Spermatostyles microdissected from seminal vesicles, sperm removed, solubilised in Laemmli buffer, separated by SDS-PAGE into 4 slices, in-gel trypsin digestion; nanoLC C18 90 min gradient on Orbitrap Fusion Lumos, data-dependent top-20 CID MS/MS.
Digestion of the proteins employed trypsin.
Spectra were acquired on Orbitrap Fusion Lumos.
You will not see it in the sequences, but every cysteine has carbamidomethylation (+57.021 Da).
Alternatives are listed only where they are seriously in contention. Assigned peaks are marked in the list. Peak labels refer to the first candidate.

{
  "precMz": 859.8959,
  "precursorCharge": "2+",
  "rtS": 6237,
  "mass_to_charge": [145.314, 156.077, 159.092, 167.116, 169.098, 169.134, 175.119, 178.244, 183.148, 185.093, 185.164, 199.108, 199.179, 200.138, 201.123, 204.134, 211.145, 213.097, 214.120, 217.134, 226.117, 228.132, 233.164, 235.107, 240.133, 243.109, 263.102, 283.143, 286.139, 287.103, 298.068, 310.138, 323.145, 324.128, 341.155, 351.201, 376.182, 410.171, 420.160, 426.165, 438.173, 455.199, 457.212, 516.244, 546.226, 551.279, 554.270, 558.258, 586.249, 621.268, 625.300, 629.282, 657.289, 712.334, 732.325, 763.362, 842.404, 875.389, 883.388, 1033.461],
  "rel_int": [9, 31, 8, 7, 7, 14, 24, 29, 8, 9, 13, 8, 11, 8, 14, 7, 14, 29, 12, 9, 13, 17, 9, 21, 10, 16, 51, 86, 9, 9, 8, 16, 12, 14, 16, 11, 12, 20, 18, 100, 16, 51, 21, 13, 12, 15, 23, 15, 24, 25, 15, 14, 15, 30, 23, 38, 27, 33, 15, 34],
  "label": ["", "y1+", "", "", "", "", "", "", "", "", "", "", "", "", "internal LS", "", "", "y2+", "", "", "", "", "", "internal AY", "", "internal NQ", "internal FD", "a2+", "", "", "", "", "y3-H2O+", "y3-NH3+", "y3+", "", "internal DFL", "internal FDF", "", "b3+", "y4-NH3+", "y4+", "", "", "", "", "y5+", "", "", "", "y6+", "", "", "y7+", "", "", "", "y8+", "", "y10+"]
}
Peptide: YFDFLSAYSAVNQGH [99%]
Molecular formula: C80H107N19O24
Precursor mass error: +2.1 ppm
Cleavages seen: 10 of 14
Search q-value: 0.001
Measured neutral mass: 1717.777 Da
Peptide ends: one end was not made by the enzyme